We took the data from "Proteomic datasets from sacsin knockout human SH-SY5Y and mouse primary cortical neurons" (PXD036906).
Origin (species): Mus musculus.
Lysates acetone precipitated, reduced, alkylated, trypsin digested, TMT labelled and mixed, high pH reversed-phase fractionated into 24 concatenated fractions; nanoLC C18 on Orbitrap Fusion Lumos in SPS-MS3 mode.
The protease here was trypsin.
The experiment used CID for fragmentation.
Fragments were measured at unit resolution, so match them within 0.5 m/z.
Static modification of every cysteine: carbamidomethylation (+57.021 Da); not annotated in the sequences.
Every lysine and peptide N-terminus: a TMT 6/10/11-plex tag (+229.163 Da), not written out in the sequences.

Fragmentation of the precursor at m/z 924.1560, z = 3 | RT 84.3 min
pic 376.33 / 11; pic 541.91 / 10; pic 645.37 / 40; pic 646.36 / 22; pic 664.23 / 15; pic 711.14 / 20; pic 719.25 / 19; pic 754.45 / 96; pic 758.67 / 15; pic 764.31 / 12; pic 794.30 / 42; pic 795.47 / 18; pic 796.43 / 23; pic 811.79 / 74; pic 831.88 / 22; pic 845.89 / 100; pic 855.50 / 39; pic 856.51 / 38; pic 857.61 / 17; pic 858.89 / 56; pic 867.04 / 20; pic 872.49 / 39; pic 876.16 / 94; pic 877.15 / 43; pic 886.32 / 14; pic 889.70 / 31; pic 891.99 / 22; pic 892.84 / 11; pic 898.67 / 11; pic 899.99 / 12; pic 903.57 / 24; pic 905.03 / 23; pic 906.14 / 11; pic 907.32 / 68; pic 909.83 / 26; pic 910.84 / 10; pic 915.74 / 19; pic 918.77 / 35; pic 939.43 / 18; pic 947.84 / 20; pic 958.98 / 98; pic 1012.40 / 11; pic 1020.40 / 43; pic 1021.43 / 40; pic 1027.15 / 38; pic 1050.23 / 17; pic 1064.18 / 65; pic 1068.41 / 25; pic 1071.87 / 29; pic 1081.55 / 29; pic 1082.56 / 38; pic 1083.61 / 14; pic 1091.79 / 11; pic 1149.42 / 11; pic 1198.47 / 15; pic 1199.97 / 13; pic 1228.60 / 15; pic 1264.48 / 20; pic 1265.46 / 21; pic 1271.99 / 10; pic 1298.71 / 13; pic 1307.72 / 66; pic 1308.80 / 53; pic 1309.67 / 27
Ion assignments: 376.33 is y1 +K | 645.37 is y4 +PTA | 758.67 is y5 +L | 855.50 is y6 +P | 1081.55 is y8 +PE | 754.45 is y12^2+ | 811.79 is y13^2+ +D | 876.16 is y14^2+ +E | 719.25 is b5 | 1020.40 is b8 +SVD | 1149.42 is b9 +E | 1264.48 is b10 +D | 711.14 is b11^2+ +R | 845.89 is b14^2+ +GLV | 646.36 is y4 iso1
Best match: GSSEESVDEDRGLVPEPLPTAK, confident, 99%
Modifications: only the fixed ones
Theoretical neutral mass: 2769.4438 Da
Precursor mass error: +0.9 ppm
Matched intensity: 32%
Bond coverage: 10 of 21
From protein: Ankyrin-2 (Ank2, Q8C8R3)
Protein positions: 1698-1719
Protein's organism: Mus musculus
Precursor neutral mass: 2769.446 Da
Stretches of unproven order: G1-E5, S6-D8, G12-V14, P15-E16, P19-A21